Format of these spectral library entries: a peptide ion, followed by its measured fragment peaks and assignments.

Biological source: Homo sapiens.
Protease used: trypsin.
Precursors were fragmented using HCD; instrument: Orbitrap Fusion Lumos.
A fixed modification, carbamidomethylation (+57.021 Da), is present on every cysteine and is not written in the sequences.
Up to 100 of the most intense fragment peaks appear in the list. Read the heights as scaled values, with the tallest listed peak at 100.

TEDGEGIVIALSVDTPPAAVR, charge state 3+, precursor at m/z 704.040
129.102	10	?
136.076	24	?
155.081	29	?
159.113	7	?
173.092	23	?
175.119	10	y1+
183.076	23	?
200.103	8	?
201.087	9	?
203.103	17	a2+
228.134	9	?
231.098	17	b2+
254.150	8	?
270.109	15	?
302.135	7	int SVD
305.688	24	y6++
358.177	7	?
430.230	18	?
445.209	9	?
455.241	7	?
457.728	12	?
463.752	8	?
493.247	13	?
513.278	12	?
513.316	20	y5+
513.788	8	?
569.828	13	?
579.278	9	?
584.299	12	?
610.368	96	y6+
614.316	10	?
626.371	14	?
643.111	22	?
643.313	34	?
643.512	29	?
643.712	9	?
643.914	7	?
667.390	10	?
674.300	7	a7+
675.923	8	?
676.124	21	?
676.324	11	?
679.309	8	?
684.285	16	b7-H2O+
686.703	20	?
698.371	7	precursor-NH3+++
702.296	19	b7+
711.416	60	y7+
727.400	27	?
767.623	16	?
767.874	34	?
768.125	22	?
781.879	35	?
782.129	58	?
782.381	45	?
783.353	15	b8-H2O+
798.437	55	?
799.635	9	?
801.364	32	b8+
803.637	30	?
803.887	60	?
804.138	45	?
807.369	9	?
808.433	13	y8-H2O+
826.443	100	y8+
881.358	7	?
881.856	13	?
890.859	7	?
907.502	8	y9-H2O+
908.488	8	y9-NH3+
909.473	17	?
914.447	19	b9+
917.376	8	?
920.454	9	?
925.512	28	y9+
926.499	56	?
937.387	10	?
963.386	7	?
967.475	7	b10-H2O+
972.392	10	?
980.904	19	?
981.527	8	?
985.485	22	b10+
993.926	7	?
994.427	10	?
994.535	15	y10-H2O+
1007.910	8	?
1012.544	46	y10+
1025.565	52	?
1029.550	10	?
1037.448	12	?
1071.937	8	?
1098.567	7	b11+
1107.615	7	y11-H2O+
1125.627	14	y11+
1138.650	12	?
1154.438	8	?
1167.590	12	b12-H2O+
1178.656	8	y12-H2O+
1196.665	10	y12+
Assignment confidence: 99%

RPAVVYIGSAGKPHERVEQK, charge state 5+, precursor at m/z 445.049
110.071	4	imm H
117.066	2	?
120.080	2	?
129.102	9	y1-H2O+
130.086	2	y1-NH3+
136.075	25	imm Y
141.102	2	?
143.118	3	?
145.060	2	?
145.097	3	?
147.113	2	y1+
148.076	2	?
149.044	7	?
167.055	7	?
169.097	2	?
173.091	2	?
175.118	8	?
176.969	5	?
185.091	2	?
186.124	3	?
200.969	2	?
204.134	2	?
216.097	2	?
218.979	2	?
223.064	2	?
227.102	2	?
231.075	5	?
233.091	3	?
233.128	2	?
236.991	3	?
245.092	3	?
249.159	5	?
250.118	13	?
258.144	3	y2-NH3+
260.990	7	?
262.118	12	?
279.000	42	?
295.886	2	?
299.652	4	?
300.153	4	?
301.186	5	?
306.642	3	?
307.142	3	?
324.986	2	?
325.163	2	?
325.198	3	b3+
330.788	2	?
338.181	4	?
341.017	18	?
342.997	2	?
343.703	2	b6++
348.159	2	?
352.389	2	?
358.208	5	?
359.028	100	?
363.486	2	?
375.233	2	?
396.271	7	a4+
399.043	66	?
404.673	2	?
415.190	3	?
417.053	11	?
424.266	15	b4+
427.238	2	?
429.088	33	?
436.724	2	?
438.894	2	?
455.913	2	y12+++
456.212	2	?
469.246	2	?
474.919	17	y13+++
477.910	3	?
489.277	6	?
495.178	4	?
495.340	3	a5+
501.243	4	?
511.772	6	y8++
512.614	6	y14+++
523.334	12	b5+
566.968	6	y15+++
580.792	4	?
598.296	31	?
599.300	36	?
604.329	5	y10++
612.277	18	?
616.295	2	?
617.336	4	?
625.271	2	?
639.850	3	y11++
658.403	3	a6+
666.354	2	?
683.367	2	y12++
686.397	10	b6+
711.874	12	y13++
753.389	3	?
768.419	2	y14++
803.415	2	?
860.438	3	?
1022.535	9	y8+
1766.449	2	?
Assignment confidence: 99%